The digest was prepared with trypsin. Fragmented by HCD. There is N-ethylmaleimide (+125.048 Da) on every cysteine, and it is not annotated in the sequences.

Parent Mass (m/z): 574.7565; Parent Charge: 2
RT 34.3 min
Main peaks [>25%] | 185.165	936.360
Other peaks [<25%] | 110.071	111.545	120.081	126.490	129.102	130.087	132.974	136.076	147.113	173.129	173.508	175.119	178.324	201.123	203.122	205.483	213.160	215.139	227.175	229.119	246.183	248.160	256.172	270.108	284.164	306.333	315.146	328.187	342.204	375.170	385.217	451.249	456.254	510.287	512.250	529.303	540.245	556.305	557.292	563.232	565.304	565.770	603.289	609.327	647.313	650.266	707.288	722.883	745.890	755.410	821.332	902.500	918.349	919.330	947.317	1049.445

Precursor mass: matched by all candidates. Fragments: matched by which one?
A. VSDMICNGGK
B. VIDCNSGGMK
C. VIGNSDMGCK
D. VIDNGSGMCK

VIDNGSGMCK, listed as D. Matched b and y ion counts: 2 for A, 6 for B, 6 for C and 10 for D.

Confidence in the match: 99%
Fragment annotation:
129.102: y1-18
130.087: y1-17
147.113: y1
185.165: a2
201.123: int. ID-28
213.160: b2
229.119: int. ID
328.187: b3
375.170: y2
563.232: y4
650.266: y5
707.288: y6
821.332: y7
918.349: y8-18
919.330: y8-17
936.360: y8
1049.445: y9